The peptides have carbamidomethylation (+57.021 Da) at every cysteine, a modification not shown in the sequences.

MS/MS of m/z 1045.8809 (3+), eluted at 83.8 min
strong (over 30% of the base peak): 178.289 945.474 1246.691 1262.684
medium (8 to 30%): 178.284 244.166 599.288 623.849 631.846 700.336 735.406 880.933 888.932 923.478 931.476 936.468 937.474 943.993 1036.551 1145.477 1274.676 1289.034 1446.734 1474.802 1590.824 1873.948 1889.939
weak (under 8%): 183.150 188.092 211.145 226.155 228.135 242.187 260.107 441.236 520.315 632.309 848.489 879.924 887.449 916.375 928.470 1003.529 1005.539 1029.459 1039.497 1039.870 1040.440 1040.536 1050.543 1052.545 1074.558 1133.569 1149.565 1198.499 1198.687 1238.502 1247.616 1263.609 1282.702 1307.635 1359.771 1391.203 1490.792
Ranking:
* IKNSVETM[Oxidation]MVNLEGVDIPLGMISQYLPK - uncertain, 50%
* IKNSVETMM[Oxidation]VNLEGVDIPLGMISQYLPK - uncertain, 40%
The site of the modification is ambiguous.
From protein: D-tagatose-1,6-bisphosphate aldolase subunit GatZ (gatZ, P0C8J8); Protein positions: 358-385; Observed mass: 3134.621 Da
Matched peaks (first sequence): 183.150: internal IP-CO; 211.145: internal IP; 226.155: y2-H2O+; 228.135: internal NL; 242.187: b2+; 244.166: y2+; 520.315: y4+; 623.849: y11++; 632.309: b11++; 735.406: y6+; 848.489: y7+; 879.924: b16-H2O++; 888.932: b16++; 936.468: b17-H2O++; 945.474: b17++; 1036.551: y9+; 1039.870: parent-H2O+++; 1050.543: b19++; 1149.565: b10+; 1246.691: y11+; 1263.609: b11+; 1359.771: y12+; 1446.734: b26++; 1474.802: y13+; 1889.939: b17+

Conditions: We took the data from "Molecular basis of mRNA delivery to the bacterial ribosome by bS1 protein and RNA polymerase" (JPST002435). Derived from Escherichia coli. Conditions of this sample: fraction: peptide SEC fraction 6. Proteolysis: trypsin. Mass spectrometer Orbitrap Fusion Lumos, fragmentation HCD.